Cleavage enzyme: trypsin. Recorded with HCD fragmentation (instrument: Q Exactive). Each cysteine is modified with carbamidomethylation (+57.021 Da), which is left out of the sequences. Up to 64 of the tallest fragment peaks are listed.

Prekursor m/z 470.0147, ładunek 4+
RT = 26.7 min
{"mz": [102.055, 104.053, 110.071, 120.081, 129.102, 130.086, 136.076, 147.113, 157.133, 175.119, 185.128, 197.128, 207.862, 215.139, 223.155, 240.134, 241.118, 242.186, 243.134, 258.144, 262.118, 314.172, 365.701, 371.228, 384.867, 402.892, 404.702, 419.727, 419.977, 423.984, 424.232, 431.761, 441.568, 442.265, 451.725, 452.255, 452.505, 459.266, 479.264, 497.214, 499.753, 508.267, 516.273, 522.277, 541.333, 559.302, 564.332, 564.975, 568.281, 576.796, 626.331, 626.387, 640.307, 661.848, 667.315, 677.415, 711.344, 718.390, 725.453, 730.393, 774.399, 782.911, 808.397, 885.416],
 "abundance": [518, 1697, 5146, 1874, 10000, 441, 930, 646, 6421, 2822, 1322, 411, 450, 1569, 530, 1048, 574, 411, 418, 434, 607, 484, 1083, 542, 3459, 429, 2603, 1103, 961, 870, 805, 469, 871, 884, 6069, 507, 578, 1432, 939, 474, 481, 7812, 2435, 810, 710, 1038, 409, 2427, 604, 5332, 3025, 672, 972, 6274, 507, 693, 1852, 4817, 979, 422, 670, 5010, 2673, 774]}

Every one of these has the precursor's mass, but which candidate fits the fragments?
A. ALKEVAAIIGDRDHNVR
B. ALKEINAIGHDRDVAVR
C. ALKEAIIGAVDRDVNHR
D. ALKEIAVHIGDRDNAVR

Best fit: D

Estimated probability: 0.99
Interpreted peaks: 175.12 (y1) | 459.27 (y4) | 730.39 (y6) | 365.70 (y6++) | 451.73 (y8++) | 508.27 (y9++) | 576.80 (y10++) | 384.87 (y10+++) | 626.33 (y11++) | 661.85 (y12++) | 441.57 (y12+++) | 718.39 (y13++) | 479.26 (y13+++) | 782.91 (y14++) | 522.28 (y14+++) | 564.98 (y15+++) | 423.98 (y15++++) | 452.26 (y16++++) | 185.13 (b2) | 442.27 (b4) | 626.39 (b6) | 725.45 (b7) | 431.76 (b8++) | 885.42 (y8-NH3) | 499.75 (y9-NH3++) | 568.28 (y10-NH3++) | 774.40 (y14-NH3++) | 157.13 (a2) | 215.14 (int. EI-CO) | 240.13 (int. KE-H2O) | 242.19 (int. LK) | 243.13 (int. EI) | 258.14 (int. KE) | 314.17 (int. EIA) | 371.23 (int. LKE) | 102.06 (immonium E) | 110.07 (immonium H) | 424.23 (y15++++ isotope) | 452.51 (y16++++ isotope)